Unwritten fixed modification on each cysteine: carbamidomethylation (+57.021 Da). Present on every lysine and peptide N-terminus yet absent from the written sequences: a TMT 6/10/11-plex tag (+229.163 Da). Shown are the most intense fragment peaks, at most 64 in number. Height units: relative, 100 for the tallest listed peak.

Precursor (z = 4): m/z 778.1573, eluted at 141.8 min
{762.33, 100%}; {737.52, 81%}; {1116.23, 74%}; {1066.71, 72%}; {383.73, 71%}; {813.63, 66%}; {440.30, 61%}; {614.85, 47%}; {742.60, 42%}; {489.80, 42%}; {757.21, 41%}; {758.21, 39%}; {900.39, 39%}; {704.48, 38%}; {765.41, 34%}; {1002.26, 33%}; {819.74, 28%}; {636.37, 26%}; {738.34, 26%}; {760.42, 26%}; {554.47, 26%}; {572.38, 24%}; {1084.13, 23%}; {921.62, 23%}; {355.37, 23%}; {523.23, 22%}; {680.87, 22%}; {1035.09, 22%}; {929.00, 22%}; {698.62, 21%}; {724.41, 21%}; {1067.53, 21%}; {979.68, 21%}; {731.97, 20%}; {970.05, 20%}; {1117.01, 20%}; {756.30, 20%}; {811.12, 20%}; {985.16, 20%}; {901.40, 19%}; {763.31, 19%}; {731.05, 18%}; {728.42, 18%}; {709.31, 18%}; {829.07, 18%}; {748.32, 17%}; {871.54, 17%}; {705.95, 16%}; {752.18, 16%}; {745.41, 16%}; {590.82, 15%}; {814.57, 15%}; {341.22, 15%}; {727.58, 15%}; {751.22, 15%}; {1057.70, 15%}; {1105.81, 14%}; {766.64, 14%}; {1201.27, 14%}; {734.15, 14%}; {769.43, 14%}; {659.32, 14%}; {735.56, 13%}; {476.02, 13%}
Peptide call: VENHGLVEM(+15.99)DDKPTAVYTISNFR
Conf.: near certain, 99%
Also possible: none found
Calculated monoisotopic mass: 3108.5956 Da; Precursor error: +1.5 ppm; Share of listed intensity explained: 50%; Bonds covered: 14 of 22; Taxon: Mus musculus; Order taken from the database: V1-N3, M9-D11, T14-A15, S20-R23
Peak identities:
* 355.37 = b4(2+)
* 383.73 = b5(2+)
* 440.30 = b6(2+) or b2-H2O
* 489.80 = b7(2+)
* 523.23 = y4
* 554.47 = b8(2+) or b3-H2O
* 572.38 = b3
* 614.85 = b12(3+)
* 636.37 = y5
* 704.48 = b15(3+)
* 709.31 = b4
* 737.52 = y6
* 738.34 = y6 isotope
* 748.32 = b5-H2O
* 813.63 = y12(2+)
* 900.39 = y7
* 901.40 = y7 isotope
* 921.62 = b12(2+)
* 970.05 = b13(2+)
* 1002.26 = y15(2+)
* 1066.71 = y16(2+)
* 1105.81 = b16(2+)
* 1116.23 = y17(2+)
* 1201.27 = y19(2+)

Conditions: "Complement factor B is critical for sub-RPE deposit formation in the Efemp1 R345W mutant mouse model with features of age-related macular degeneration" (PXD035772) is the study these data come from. Source organism: Mus musculus. Protease used: trypsin. Note that the data were acquired on Orbitrap Fusion Lumos with CID fragmentation. Fragment tolerance: 0.5 m/z.